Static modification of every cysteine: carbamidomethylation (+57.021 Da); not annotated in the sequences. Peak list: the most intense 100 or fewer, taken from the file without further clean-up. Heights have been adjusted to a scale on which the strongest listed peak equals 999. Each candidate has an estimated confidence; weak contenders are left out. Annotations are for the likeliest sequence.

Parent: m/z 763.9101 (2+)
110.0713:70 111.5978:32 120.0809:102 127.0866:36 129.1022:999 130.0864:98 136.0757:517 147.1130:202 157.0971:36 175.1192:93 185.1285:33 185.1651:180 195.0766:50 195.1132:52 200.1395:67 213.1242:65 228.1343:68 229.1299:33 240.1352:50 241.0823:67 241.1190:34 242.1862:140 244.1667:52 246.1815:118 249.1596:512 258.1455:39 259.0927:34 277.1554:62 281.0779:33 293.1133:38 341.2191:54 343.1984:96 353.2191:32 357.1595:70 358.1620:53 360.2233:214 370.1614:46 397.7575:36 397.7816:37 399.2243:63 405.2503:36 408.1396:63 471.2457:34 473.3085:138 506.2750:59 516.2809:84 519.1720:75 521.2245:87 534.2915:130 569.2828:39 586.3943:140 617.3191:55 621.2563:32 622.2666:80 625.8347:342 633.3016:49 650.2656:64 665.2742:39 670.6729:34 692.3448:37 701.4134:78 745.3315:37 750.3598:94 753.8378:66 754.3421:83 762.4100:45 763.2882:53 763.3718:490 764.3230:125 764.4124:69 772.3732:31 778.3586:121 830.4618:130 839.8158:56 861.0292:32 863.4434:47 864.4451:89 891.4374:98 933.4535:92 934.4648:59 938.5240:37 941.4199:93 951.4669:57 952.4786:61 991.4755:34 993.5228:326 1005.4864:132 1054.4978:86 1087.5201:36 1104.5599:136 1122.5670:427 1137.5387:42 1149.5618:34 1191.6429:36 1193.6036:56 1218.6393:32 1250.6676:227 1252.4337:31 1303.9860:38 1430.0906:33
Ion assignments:
129.10 y1-H2O
130.09 y1-NH3
136.08 imm Y
147.11 y1
200.14 int. LN-CO
228.13 int. LN
240.14 int. KE-H2O
242.19 int. LK
246.18 y2
249.16 a2
258.15 int. KE
277.16 b2
293.11 int. EY
341.22 int. LLN
343.20 y3-NH3
358.16 int. Q[Deamidated]DL
360.22 y3
405.25 b3
408.14 int. YQ[Deamidated]D
471.25 int. Q[Deamidated]DLL
473.31 y4
516.28 b4-H2O
521.22 int. YQ[Deamidated]DL
534.29 b4
586.39 y5
617.32 y10-NH3 2+
625.83 y10 2+
701.41 y6
830.46 y7
941.42 b7
993.52 y8
1054.50 b8
1104.56 y9-H2O
1122.57 y9
1250.67 y10
Call: YLKEYQ[Deamidated]DLLNVK (99%)
Modifications: deamidation on Q6
Matched intensity: 59%
Cleavages seen: 10 of 11
Protein: Neurofilament light polypeptide (NEFL, P07196)
Protein positions: 368-379
Neutral mass: 1525.806 Da
Stretches of unproven order: Y1-L2

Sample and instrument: Organism(s): Homo sapiens. Recorded for this sample: clinical group: histologically normal; time: adult; material: spinal cord; extract: basic reversed-phase peptide fractionation; method: basic reversed-phase fractionation, LTQ Orbitrap Elite; fraction: 17. The proteins were cleaved with trypsin. The technique used to fragment the peptides was HCD.